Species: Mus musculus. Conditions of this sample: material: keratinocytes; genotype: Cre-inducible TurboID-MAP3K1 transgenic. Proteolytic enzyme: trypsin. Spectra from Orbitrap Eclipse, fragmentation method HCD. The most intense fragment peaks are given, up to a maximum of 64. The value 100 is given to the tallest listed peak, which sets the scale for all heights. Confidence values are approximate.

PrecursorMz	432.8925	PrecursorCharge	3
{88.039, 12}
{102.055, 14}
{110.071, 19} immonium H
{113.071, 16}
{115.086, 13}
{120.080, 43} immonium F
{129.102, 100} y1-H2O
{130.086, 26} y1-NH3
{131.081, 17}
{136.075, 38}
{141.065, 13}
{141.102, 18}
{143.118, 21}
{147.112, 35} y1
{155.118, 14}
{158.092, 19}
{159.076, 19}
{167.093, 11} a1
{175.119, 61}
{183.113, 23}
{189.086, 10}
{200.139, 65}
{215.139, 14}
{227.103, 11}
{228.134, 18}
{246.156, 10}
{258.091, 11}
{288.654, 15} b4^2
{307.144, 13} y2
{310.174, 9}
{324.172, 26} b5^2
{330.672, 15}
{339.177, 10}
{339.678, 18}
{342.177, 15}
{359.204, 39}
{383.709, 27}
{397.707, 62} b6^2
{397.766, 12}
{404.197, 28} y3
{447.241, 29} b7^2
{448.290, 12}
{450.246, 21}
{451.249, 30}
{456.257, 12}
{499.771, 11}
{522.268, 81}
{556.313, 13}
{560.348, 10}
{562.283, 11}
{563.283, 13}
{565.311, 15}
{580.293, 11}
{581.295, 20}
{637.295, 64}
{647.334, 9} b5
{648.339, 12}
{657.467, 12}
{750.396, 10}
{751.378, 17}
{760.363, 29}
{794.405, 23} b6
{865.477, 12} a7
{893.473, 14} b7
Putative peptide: H(+57.02)RPQAFVPC(+57.02)K, probability 0.60; else (+57.02)-HRPQAFVPC(+57.02)K, probability 0.05; else anything else, probability 0.35
Neutral mass: 1295.656 Da